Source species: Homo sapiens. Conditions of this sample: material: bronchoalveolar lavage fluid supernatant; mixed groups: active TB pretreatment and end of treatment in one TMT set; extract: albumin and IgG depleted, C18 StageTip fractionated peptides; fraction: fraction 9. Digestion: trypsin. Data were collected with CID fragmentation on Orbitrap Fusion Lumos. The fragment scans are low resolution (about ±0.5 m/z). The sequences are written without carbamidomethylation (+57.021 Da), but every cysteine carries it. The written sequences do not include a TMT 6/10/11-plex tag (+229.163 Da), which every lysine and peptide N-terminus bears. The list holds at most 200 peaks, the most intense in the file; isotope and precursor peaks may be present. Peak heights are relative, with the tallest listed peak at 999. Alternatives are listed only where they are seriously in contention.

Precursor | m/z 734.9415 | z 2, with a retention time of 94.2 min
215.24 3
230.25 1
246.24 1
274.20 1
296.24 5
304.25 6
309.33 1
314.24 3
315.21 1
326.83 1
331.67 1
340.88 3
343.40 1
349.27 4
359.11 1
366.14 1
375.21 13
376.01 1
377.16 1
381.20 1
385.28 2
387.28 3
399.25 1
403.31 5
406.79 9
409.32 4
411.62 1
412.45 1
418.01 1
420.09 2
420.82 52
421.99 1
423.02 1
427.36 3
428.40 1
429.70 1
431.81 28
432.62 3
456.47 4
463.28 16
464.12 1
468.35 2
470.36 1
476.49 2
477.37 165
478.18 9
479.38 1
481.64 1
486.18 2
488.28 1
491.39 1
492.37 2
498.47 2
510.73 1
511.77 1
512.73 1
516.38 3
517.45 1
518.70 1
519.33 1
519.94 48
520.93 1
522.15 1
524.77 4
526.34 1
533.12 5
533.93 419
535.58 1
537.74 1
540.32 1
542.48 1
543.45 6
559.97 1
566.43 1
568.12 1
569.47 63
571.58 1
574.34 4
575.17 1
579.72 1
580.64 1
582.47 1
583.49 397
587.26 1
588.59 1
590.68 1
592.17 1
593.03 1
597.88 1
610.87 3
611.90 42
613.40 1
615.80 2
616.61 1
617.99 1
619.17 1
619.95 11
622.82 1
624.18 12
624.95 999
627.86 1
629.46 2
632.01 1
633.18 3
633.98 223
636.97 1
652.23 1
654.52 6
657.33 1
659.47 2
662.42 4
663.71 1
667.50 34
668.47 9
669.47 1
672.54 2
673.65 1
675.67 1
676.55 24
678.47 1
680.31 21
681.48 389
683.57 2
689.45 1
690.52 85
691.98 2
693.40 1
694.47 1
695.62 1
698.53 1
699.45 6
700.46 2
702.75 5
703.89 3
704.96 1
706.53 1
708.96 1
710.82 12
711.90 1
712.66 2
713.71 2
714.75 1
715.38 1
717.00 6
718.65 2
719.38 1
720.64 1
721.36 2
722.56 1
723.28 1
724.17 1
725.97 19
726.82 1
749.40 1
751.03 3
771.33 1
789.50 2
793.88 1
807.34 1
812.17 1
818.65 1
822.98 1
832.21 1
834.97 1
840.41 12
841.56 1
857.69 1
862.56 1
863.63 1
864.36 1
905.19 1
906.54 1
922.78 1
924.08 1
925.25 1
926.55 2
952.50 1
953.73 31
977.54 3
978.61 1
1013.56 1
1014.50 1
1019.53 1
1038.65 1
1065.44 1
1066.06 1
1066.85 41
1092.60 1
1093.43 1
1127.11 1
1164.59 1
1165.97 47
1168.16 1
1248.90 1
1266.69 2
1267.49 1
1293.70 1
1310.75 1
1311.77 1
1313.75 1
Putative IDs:
* LLSHCLLVTLA (prob. 0.99)
Calculated monoisotopic mass: 1467.8686 Da
Backbone bonds with an ion: 6 of 10
Measured neutral mass: 1467.868 Da
Termini: one end was not made by the enzyme
Annotation: b5 2+ 420.82, b6 953.73, b6 2+ 477.37, b7 1066.85, b7 2+ 533.93, b8 1165.97, b8 2+ 583.49, b9 2+ 633.98, b10 2+ 690.52, b9-H2O 2+ 624.95, b10-H2O 2+ 681.48